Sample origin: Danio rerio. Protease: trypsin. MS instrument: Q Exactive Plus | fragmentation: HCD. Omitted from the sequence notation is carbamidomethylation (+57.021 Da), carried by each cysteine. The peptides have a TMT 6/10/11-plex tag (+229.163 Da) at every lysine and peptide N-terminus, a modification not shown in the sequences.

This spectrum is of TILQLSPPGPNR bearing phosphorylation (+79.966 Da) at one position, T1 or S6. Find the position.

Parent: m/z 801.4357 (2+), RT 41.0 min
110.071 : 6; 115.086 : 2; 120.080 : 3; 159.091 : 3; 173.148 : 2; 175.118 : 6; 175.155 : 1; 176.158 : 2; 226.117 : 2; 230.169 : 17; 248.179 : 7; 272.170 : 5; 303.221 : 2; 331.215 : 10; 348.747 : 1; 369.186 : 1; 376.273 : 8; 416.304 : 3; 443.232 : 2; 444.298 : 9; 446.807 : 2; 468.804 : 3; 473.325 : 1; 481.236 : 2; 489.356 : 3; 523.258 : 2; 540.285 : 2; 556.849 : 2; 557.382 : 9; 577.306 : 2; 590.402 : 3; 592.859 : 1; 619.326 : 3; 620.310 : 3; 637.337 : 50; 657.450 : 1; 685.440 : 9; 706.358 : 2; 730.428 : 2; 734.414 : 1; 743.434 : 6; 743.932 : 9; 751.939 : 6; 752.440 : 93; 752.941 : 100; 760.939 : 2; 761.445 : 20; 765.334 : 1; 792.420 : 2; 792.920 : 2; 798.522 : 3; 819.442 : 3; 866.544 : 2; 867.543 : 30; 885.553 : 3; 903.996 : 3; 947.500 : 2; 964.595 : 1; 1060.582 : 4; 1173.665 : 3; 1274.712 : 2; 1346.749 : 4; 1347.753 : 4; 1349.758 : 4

Site: S6. Peptide: TILQLS[Phospho]PPGPNR. For b1 at 331.215, b2 at 444.298 and b4 at 685.440, S6 gives a match and placement on T1 gives none.

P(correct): 0.99
Peak assignments:
- y1, 175.12
- tag ion, 230.17
- a1, 303.22
- b1, 331.22
- y3-17, 369.19
- a2, 416.30
- y4, 443.23
- b2, 444.30
- y5-17, 523.26
- y5, 540.29
- b3, 557.38
- y6-17, 620.31
- y6, 637.34
- b4, 685.44
- y7-98, 706.36
- prec-98(2+), 752.44
- prec-98(2+) 13C, 752.94
- prec-18(2+), 792.42
- prec-17(2+), 792.92
- b5, 798.52
- y8-98, 819.44
- b6-98, 867.54
- b6-18, 947.50
- b7-98, 964.60
- y10-98, 1060.58
- y11-98, 1173.67